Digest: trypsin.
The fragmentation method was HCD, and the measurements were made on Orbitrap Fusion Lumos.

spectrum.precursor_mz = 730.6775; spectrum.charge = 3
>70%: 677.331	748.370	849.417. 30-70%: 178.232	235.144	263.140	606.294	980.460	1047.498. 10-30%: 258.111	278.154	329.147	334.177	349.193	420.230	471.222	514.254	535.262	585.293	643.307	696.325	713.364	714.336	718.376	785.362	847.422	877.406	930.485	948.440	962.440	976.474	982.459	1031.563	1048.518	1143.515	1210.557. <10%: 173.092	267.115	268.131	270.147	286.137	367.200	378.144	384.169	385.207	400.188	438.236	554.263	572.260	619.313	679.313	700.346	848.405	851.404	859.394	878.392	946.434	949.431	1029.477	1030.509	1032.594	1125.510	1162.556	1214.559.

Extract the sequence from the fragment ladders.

Neutral precursor mass: 2189.011 Da, from m/z 730.6775 at charge 3+.

From a start of water plus a proton (19.018), the y ions read from the C-terminal end:
y2 278.154: +259.136 = possibly K + M
y3 349.193: +71.039 = A
y4 420.230: +71.037 = A
y5 535.262: +115.032 = D
y6 606.294: +71.032 = A
y7 677.331: +71.037 = A
y8 748.370: +71.039 = A
y9 849.417: +101.047 = T
y10 980.460: +131.043 = M
y11 1143.515: +163.055 = Y
y12 1214.559: +71.044 = A
Last y ion to whole peptide (MH+): 975.46 = a gap, left open

Series: b; read from: N-terminus; start: a proton (1.007):
b2 263.140: +262.133 = possibly V + Y
b3 334.177: +71.037 = A
b? 619.313: +285.136 = possibly E + R, or V + W
b? 718.376: +99.063 = V
b? 847.422: +129.046 = E
b? 976.474: +129.052 = E
b? 1047.498: +71.024 = A
b? 1210.557: +163.059 = Y

Reading, N- to C-terminus: (262.133 Da)A(285.136 Da)VEEAYMTAAADAA(259.136 Da) (unresolved stretches are given as masses).

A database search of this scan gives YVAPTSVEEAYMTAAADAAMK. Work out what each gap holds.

YV weighs 262.132, for the gap of 262.133.
PTS weighs 285.132, for the gap of 285.136.
MK weighs 259.135, for the gap of 259.136.
Its calculated mass is 2189.002 Da, and the precursor gives 2189.011.

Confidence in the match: 99%
Labelled peaks: 278.15: y2; 349.19: y3; 420.23: y4; 535.26: y5; 268.13: y5++; 606.29: y6; 677.33: y7; 748.37: y8; 849.42: y9; 980.46: y10; 1143.52: y11; 572.26: y11++; 1214.56: y12; 263.14: b2; 334.18: b3; 619.31: b6; 718.38: b7; 847.42: b8; 976.47: b9; 1047.50: b10; 1210.56: b11; 962.44: y10-H2O; 1125.51: y11-H2O; 1029.48: b10-H2O; 235.14: a2; 173.09: internal TA; 258.11: internal AAD; 270.15: internal APT; 329.15: internal AAAD; 385.21: internal PTSV; 514.25: internal PTSVE